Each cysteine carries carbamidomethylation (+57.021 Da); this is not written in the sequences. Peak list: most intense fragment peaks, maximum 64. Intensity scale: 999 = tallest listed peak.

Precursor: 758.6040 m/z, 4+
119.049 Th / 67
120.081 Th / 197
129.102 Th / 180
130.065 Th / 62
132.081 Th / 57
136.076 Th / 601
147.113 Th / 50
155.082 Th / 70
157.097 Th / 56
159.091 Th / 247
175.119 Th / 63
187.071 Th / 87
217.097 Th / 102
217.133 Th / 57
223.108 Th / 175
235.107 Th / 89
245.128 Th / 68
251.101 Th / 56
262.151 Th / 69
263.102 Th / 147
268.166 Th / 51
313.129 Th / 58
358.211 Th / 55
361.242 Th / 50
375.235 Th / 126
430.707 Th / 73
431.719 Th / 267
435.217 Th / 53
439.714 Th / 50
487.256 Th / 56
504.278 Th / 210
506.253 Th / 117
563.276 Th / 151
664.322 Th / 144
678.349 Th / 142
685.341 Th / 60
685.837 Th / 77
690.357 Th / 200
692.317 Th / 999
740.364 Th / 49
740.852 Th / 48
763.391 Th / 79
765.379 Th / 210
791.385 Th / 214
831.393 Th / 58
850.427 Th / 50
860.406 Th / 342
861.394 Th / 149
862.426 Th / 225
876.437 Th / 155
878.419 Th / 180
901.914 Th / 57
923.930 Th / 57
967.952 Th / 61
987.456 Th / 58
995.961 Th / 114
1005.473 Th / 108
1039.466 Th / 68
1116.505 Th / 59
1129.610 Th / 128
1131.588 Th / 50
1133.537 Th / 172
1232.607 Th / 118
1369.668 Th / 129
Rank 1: KFMVGEVSYGSWYQHVQEWWELSR
Assignment confidence: 90%
Alternative assignments: n/a
Mods: none
Mass error: -8.4 ppm
Backbone bonds with an ion: 12 of 23
Source protein: Sulfotransferase 1A1 (SULT1A1, P50225)
Neutral mass: 3030.387 Da
Annotated peaks: 175.119 y(1); 262.151 y(2); 375.235 y(3); 504.278 y(4); 690.357 y(5); 876.437 y(6); 1005.473 y(7); 1133.537 y(8); 1232.607 y(9); 1369.668 y(10); 685.341 y(10)++; 923.930 y(13)++; 995.961 y(15)++; 245.128 y(2)-NH3; 358.211 y(3)-NH3; 487.256 y(4)-NH3; 1116.505 y(8)-NH3; 740.364 y(11)-H2O++; 740.852 y(11)-NH3++; 120.081 imm F; 136.076 imm Y; 159.091 imm W; 685.837 y(10)++ M+1

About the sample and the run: Biological source: Homo sapiens. Fragmentation by HCD.